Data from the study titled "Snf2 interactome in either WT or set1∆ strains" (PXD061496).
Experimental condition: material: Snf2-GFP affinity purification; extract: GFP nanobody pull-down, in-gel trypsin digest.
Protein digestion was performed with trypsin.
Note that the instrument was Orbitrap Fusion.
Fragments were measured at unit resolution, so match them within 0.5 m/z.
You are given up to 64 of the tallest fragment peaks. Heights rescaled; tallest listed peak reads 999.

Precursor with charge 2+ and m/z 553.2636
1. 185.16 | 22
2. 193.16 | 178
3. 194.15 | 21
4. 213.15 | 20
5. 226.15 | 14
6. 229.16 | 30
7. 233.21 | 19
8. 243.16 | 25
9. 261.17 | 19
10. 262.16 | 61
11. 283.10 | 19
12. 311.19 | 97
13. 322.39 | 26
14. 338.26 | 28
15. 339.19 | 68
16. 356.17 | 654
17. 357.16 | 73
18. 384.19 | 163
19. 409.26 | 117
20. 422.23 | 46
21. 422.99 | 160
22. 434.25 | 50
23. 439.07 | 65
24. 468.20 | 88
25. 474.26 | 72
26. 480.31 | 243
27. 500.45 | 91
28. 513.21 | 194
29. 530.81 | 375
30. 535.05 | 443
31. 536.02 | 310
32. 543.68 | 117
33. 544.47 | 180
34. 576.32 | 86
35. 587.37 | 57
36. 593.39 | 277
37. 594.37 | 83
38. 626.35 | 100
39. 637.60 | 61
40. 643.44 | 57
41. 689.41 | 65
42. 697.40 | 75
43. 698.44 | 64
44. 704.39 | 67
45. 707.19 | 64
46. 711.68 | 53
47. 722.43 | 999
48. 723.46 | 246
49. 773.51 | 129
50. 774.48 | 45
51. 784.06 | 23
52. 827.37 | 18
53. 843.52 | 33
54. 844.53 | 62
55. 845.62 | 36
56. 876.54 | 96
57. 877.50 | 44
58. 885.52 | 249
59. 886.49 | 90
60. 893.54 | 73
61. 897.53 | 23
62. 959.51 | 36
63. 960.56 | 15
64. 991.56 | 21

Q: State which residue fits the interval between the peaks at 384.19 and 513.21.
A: The interval measures 129.02 and matches glutamate (E), residue mass 129.04.

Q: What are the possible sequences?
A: (cam)-YYELAFDK, probability 0.85

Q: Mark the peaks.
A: [(262.16, "y2"), (409.26, "y3"), (480.31, "y4"), (593.39, "y5"), (722.43, "y6"), (885.52, "y7"), (384.19, "b2"), (513.21, "b3"), (626.35, "b4"), (697.40, "b5"), (844.53, "b6"), (959.51, "b7"), (576.32, "y5-NH3"), (704.39, "y6-H2O"), (193.16, "a1"), (356.17, "a2"), (544.47, "precursor-H2O(2+)"), (594.37, "y5 isotope"), (723.46, "y6 isotope"), (845.62, "b6 isotope"), (886.49, "y7 isotope"), (960.56, "b7 isotope")]

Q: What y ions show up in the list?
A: y2, y3, y4, y5, y6 and y7.